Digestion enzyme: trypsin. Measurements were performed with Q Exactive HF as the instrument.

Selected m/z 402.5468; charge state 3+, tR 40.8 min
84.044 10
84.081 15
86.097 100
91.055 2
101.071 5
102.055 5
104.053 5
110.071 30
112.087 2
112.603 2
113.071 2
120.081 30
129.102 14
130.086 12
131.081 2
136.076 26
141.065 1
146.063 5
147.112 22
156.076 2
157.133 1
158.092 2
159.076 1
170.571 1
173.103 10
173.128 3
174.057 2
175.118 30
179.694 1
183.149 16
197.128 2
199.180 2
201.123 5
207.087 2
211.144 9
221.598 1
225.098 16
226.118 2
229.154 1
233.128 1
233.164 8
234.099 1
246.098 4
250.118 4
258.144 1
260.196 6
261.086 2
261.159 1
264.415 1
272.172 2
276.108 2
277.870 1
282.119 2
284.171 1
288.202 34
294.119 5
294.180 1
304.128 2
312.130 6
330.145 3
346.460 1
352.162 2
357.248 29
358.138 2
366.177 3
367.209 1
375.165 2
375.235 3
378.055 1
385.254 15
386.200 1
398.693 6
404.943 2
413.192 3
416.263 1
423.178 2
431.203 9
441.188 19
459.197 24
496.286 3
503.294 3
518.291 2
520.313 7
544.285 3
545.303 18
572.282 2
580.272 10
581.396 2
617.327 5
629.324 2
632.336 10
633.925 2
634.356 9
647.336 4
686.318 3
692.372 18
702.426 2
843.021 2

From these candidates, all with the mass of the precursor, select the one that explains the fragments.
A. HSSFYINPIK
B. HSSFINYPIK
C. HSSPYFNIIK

It is B, HSSFINYPIK.

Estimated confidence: secure, 99%
Fragment annotation: Imm-K-NH3 at 84.081; Imm-L/I at 86.097; Imm-H at 110.071; Imm-F at 120.081; y1-H2O at 129.102; y1-NH3 at 130.086; Imm-Y at 136.076; y1 at 147.112; int. PI-CO at 183.149; b2-H2O at 207.087; int. PI at 211.144; b2 at 225.098; int. FI-CO at 233.164; y2 at 260.196; int. FI at 261.159; b3-H2O at 294.119; b3 at 312.130; y3 at 357.248; int. NYP at 375.165; a4 at 431.203; b4-H2O at 441.188; b4 at 459.197; y4 at 520.313; a5 at 544.285; b5 at 572.282; y5-NH3 at 617.327; y5 at 634.356; b6 at 686.318